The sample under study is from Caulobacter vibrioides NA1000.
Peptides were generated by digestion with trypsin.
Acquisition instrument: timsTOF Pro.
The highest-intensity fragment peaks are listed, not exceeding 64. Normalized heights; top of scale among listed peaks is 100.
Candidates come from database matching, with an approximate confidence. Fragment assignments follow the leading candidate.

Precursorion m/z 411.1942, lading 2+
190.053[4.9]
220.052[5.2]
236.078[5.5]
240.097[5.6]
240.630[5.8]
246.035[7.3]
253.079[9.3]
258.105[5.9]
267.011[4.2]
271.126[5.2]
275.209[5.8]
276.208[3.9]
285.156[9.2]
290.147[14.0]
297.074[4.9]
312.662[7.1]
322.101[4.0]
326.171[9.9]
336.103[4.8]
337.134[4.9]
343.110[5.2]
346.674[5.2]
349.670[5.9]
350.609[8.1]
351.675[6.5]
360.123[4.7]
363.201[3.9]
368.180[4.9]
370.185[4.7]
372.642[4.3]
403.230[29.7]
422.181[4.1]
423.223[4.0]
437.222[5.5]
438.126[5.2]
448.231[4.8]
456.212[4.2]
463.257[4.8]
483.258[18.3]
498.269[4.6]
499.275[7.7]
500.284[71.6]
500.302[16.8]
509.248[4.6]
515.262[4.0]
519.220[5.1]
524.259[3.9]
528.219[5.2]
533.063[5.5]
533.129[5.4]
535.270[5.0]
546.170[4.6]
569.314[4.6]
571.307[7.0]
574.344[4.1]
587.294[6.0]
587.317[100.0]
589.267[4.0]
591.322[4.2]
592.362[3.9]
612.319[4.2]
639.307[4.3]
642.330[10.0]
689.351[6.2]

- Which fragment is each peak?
  * 290.147 = y2 +DR
* 403.230 = y3 +I
* 500.284 = y4 +P
* 587.317 = y5 +S
* 483.258 = y4-NH3
* 285.156 = y5-H2O++
* 326.171 = internal PID

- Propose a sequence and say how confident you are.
  SM(+15.99)SPIDR (99%)

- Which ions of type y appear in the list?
  y2, y3, y4 and y5.